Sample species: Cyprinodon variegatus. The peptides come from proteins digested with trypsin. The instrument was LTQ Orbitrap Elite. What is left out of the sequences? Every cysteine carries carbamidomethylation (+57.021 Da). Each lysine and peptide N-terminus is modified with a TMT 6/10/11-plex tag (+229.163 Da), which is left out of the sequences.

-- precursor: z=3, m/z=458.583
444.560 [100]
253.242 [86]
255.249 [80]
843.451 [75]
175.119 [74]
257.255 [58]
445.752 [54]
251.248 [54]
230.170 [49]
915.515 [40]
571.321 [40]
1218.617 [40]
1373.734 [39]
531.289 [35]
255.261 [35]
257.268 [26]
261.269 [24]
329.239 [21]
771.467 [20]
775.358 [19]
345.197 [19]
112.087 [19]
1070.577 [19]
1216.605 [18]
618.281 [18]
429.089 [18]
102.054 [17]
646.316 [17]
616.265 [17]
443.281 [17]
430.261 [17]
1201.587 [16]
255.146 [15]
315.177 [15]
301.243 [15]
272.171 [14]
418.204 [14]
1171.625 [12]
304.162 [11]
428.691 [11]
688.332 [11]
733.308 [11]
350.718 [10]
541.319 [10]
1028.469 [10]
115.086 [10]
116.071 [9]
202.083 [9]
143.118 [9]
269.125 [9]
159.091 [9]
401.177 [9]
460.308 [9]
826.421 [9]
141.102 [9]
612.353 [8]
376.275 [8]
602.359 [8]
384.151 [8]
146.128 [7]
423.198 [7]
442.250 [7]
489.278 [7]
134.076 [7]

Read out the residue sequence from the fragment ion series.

The precursor ion (m/z 458.583, charge 3+) has a neutral mass of 1372.727 Da.

y series read C-terminus first; origin at water plus a proton (19.018):
y1 175.119: +156.101 = R
y2 304.162: +129.043 = E
y3 418.204: +114.042 = N
y4 531.289: +113.085 = L/I
y5 646.316: +115.027 = D
y6 775.358: +129.042 = E
What is left from the last y ion to MH+: 598.38 = an unresolved gap

b series, read from the N-terminus, beginning at a proton (1.007):
b1 329.239: +328.232 = V with the terminal +229.16
b2 443.281: +114.042 = N
b? 843.451: +400.170 = an unresolved gap
b? 1070.577: +227.126 = possibly A + R, or L/I + N, or Q + V
Taking water and the last b ion from MH+ leaves 285.15 = possibly E + R, or V + W

The complement of y 775.358 lies 156.10 from b 443.281: R

The matching sequence is VNREDLNER, which has a calculated mass of 1372.726 Da. Telling L from I takes more than these masses.

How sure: 0.99
Peak assignments: imm. E = 102.054, imm. R-NH3 = 112.087, y1 = 175.119, cleaved tag = 230.170, a1 = 301.243, y2 = 304.162, b1 = 329.239, y3-NH3 = 401.177, y3 = 418.204, b2 = 443.281, y4 = 531.289, y5 = 646.316, y6 = 775.358, b5-NH3 = 826.421, b5 = 843.451, y8-NH3 = 1028.469, b7 = 1070.577, p = 1373.734